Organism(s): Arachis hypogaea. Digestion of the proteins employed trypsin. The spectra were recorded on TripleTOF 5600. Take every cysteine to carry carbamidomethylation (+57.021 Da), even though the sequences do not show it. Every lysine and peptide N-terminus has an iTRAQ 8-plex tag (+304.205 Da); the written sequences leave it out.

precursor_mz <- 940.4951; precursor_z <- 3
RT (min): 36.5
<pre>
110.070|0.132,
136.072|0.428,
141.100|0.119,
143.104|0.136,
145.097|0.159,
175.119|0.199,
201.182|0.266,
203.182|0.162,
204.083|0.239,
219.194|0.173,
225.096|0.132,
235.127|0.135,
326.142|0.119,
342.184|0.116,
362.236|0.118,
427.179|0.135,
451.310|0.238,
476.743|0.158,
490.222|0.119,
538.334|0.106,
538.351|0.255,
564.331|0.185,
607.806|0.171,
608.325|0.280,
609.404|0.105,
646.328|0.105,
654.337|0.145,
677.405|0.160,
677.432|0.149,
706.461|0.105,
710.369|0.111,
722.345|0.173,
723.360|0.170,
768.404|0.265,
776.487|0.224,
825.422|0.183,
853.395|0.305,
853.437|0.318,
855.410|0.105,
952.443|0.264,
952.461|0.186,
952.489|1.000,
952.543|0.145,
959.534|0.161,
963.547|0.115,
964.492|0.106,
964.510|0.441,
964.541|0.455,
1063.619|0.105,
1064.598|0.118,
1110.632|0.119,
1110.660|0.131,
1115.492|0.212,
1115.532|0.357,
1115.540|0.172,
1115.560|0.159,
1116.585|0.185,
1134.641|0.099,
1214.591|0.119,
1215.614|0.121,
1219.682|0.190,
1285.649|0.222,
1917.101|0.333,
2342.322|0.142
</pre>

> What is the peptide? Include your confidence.
TSDNMVYVASEVGVVPVDDSK
Chance of being right: 99%

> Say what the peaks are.
427.179 int PVDD; 451.310 y(1); 538.351 y(2); 608.325 b(3); 768.404 y(4); 853.395 b(5); 952.461 b(6); 964.510 y(6); 1115.532 b(7); 1214.591 b(8); 1219.682 y(9); 1285.649 b(9)

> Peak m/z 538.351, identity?
The peak at m/z 538.351 comes from y(2), that is, the last 2 residues (SK), charge 1+.

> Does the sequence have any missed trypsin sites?
No missed cleavages.

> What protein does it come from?
glutamate synthase (ferredoxin) (Ahy_B06g080360, A0A444YHX7), residues 470 to 490; it is shared, with other genes numbering 1.